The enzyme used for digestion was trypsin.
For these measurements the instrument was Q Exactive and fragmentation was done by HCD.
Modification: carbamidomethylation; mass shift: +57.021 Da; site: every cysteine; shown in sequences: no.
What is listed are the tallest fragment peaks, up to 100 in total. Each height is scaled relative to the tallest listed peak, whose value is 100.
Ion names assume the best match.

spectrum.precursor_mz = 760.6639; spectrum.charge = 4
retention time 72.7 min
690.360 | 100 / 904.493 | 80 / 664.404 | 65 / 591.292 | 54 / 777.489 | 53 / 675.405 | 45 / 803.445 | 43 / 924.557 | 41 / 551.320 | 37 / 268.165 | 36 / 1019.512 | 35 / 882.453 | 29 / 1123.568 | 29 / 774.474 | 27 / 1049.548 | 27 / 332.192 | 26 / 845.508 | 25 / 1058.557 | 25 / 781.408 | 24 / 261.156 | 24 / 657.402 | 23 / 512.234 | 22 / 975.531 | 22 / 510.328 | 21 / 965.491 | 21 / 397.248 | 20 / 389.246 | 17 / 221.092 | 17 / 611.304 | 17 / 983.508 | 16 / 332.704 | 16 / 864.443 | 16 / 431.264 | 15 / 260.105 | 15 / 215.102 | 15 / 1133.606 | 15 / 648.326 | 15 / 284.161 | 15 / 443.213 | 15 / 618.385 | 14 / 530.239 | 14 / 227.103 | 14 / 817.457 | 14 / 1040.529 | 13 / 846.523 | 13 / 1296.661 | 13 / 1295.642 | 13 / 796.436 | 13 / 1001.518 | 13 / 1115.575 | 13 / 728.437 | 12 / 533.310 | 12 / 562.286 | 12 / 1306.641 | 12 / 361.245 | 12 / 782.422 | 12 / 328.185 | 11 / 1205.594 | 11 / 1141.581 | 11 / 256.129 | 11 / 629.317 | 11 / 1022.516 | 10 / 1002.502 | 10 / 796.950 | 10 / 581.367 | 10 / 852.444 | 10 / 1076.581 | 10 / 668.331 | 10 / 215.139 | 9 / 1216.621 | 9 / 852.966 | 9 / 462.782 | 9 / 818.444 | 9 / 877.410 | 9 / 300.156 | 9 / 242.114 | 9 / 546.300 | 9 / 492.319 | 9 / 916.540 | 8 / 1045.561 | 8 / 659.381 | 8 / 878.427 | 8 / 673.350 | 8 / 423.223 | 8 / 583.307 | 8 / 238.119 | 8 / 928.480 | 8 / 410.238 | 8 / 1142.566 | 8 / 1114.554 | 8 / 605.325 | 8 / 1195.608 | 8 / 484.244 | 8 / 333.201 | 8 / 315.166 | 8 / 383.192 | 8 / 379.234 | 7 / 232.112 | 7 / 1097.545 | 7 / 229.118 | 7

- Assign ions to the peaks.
  * 690.360 = y6
* 904.493 = y8
* 664.404 = b7
* 591.292 = y5
* 777.489 = b8
* 803.445 = y7
* 924.557 = b9
* 551.320 = b6
* 268.165 = b3
* 1123.568 = y21-NH3^2
* 1049.548 = y20-H2O^2
* 332.192 = y3
* 1058.557 = y20^2
* 261.156 = y2
* 657.402 = int. PSVLLF
* 975.531 = y9
* 510.328 = int. PSVLL
* 397.248 = int. PSVL
* 431.264 = y4
* 260.105 = int. VC
* 1133.606 = y11
* 284.161 = int. PSV
* 796.436 = b15^2
* 1001.518 = y19-NH3^2
* 533.310 = b6-H2O
* 256.129 = int. APS
* 1076.581 = y10
* 668.331 = int. PPSKEE
* 215.139 = int. LT
* 238.119 = int. APS-H2O
* 410.238 = int. PPSK
* 315.166 = y3-NH3
* 232.112 = int. VC-CO

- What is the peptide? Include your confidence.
  PVAPSVLLFPPSKEELTTGTATIVCVANK
Conf.: 0.99

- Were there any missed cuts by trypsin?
  1, C-terminal to K13.

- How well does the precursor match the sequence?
  Calculation gives m/z 760.6663, hence an error of -3.2 ppm.

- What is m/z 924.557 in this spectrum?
  The identity of the m/z 924.557 peak is b9: the first 9 residues (PVAPSVLLF), charge 1+.

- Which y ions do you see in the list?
  y2, y3, y4, y5, y6, y7, y8, y9, y10, y11 and y20.